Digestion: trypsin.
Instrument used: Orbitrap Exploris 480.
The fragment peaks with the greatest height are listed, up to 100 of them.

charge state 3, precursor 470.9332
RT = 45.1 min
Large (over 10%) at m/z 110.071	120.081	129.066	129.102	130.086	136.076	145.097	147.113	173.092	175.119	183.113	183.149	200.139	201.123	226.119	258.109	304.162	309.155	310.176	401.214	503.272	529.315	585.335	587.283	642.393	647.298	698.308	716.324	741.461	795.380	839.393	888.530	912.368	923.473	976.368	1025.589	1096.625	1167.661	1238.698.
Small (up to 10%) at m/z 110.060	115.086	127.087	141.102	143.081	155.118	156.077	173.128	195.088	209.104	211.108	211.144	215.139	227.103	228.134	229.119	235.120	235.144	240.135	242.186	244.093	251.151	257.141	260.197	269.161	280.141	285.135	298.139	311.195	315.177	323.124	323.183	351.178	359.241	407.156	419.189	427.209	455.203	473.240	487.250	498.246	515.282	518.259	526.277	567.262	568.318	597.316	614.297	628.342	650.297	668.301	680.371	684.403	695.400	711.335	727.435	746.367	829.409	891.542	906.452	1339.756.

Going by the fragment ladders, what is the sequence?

Neutral mass 1409.778 Da (precursor m/z 470.9332, 3+).

y series, read from the C-terminus, starting from water plus a proton (19.018):
y1 175.119: +156.101 = R
y2 304.162: +129.043 = E
y3 401.214: +97.052 = P
y5 642.393: +241.179 = tentatively K + L/I, order unknown
y6 741.461: +99.068 = V
y7 888.530: +147.069 = F
y8 1025.589: +137.059 = H
y9 1096.625: +71.036 = A
y10 1167.661: +71.036 = A
y11 1238.698: +71.037 = A
y12 1339.756: +101.058 = T
Last y ion to whole peptide (MH+): 71.03 = A

Sequence with mass gaps: ATAAAHFV[gap 241.179]PER.

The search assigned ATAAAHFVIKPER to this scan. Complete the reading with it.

241.179 Da is IK, whose residues add up to 241.179.
Whole peptide: calculated 1409.778 Da, measured 1409.778.

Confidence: 99%
Peak annotations:
110.071,immonium H
120.081,immonium F
145.097,a2
173.092,b2
175.119,y1
226.119,b3-H2O
280.141,AAH internal
304.162,y2
351.178,AAAH internal
401.214,y3
427.209,AAHF internal
642.393,y5
741.461,y6
888.530,y7
1025.589,y8
1096.625,y9
1167.661,y10
1238.698,y11
1339.756,y12